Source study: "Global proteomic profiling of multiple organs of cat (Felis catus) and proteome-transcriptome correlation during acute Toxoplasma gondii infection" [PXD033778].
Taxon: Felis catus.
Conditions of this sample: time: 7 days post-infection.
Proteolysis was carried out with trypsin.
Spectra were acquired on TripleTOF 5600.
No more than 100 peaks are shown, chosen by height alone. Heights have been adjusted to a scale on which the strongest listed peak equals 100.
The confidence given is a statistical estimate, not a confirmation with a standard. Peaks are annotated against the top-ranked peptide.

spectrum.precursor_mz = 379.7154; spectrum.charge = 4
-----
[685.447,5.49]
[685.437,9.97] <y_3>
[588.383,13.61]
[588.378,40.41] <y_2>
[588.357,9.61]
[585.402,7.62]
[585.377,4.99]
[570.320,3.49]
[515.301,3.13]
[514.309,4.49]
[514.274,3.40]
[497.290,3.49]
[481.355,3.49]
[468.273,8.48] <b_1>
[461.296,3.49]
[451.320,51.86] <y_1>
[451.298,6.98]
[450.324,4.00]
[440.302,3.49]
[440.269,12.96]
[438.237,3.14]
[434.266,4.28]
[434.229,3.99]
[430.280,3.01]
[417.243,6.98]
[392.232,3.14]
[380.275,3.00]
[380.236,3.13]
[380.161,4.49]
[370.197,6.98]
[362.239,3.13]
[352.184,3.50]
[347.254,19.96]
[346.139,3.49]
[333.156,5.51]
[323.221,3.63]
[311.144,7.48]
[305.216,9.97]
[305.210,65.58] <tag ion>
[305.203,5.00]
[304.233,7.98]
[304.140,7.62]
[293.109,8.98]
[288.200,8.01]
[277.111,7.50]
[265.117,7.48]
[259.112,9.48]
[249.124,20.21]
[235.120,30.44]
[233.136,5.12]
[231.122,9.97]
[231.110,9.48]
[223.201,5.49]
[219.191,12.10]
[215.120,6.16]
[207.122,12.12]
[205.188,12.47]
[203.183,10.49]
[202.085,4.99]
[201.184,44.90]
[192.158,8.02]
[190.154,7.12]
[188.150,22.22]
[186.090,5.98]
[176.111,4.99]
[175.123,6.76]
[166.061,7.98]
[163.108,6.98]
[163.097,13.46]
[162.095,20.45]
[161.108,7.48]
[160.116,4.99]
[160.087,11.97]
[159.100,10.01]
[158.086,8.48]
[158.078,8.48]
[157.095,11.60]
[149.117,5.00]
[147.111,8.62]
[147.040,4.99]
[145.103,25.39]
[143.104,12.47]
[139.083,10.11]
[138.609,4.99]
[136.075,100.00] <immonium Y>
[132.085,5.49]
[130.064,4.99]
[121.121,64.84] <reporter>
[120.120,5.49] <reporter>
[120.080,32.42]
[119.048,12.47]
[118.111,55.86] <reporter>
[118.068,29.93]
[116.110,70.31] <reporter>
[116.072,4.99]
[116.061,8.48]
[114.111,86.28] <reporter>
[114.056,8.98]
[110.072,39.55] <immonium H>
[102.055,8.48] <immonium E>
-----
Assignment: [iTRAQ8plex]-YEFSPHK[iTRAQ8plex]
Confidence: 0.95
Also possible: n/a
Modifications: an iTRAQ 8-plex tag on the N-terminus and an iTRAQ 8-plex tag on K7
Chemical formula: C57[13C]14H106N16[15N]2O18
Share of listed intensity explained: 44%
Backbone bonds with an ion: 4 of 6
Neutral mass: 1514.832 Da
Residues whose order the peaks leave open: E2-S4